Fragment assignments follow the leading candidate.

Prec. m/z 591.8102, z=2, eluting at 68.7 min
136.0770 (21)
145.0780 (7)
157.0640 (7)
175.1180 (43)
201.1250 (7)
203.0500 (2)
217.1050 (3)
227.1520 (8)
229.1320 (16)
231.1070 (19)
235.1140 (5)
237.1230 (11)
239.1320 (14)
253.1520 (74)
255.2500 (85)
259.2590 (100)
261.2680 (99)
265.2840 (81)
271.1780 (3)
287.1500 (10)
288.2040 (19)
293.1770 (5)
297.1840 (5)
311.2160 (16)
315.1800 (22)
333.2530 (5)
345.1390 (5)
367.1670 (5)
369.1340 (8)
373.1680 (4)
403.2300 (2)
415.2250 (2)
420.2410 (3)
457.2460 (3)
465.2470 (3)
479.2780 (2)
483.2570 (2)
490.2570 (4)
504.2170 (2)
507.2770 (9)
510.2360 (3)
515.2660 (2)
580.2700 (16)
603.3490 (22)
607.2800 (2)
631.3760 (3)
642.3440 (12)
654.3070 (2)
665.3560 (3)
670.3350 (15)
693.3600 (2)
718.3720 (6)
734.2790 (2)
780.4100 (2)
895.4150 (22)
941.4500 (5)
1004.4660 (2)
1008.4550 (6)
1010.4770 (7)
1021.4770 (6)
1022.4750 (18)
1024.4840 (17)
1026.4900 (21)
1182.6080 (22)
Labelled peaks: 175.1180 (y1); 237.1230 (y4-NH3(2+)); 271.1780 (y2-NH3); 288.2040 (y2); 293.1770 (y5-H2O(2+)); 403.2300 (y3); 465.2470 (b1); 490.2570 (y4); 580.2700 (b2); 603.3490 (y5); 665.3560 (a3); 693.3600 (b3); 718.3720 (y6); 895.4150 (b5); 1182.6080 (parent)
Call: (tmtpro)-C(cam)DLSDIR - 99%
Modifications: a TMTpro tag on the N-terminus and carbamidomethylation on C1
Mass error: +2.0 ppm
Matched intensity: 19%
Cleavages seen: 6 of 6
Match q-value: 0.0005
Residues the ladder does not order: none

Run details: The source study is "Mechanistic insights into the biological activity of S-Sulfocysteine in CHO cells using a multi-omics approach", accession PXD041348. Biological source: Cricetulus griseus. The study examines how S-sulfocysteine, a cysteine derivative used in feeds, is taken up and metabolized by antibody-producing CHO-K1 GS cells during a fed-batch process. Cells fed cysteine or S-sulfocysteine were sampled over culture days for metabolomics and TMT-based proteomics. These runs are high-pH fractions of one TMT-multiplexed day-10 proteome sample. Sample conditions: run type: fraction series; strain: CHO-K1 GS; material: cells; extract: tryptic peptides, high pH reversed-phase fraction; fraction: fraction 1. Digestion: trypsin. MS/MS acquired on timsTOF Pro.